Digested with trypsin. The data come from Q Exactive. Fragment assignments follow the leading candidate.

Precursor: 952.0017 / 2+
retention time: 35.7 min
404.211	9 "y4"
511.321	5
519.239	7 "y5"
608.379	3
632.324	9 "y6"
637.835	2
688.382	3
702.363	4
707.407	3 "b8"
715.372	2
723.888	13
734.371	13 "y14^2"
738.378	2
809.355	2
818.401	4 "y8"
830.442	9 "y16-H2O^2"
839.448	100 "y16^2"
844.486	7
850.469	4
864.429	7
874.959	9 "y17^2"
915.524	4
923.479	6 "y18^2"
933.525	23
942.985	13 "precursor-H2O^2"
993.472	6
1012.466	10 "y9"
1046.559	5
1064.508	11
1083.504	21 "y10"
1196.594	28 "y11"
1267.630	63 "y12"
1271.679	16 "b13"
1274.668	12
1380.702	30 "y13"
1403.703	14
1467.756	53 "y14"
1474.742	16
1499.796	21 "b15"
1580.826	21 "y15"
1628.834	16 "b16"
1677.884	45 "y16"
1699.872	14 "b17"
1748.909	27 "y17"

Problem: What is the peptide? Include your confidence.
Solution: {"GPAPLSLALAH(cam)ADIDEAGK": "90%"}

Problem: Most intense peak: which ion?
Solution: Assignment for m/z 839.448: y16^2, i.e. the last 16 residues (PLSLALAHADIDEAGK), charge 2+.

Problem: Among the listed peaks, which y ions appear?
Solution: y4, y5, y6, y8, y9, y10, y11, y12, y13, y14, y15, y16, y17 and y18.

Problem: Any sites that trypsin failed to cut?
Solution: None were missed.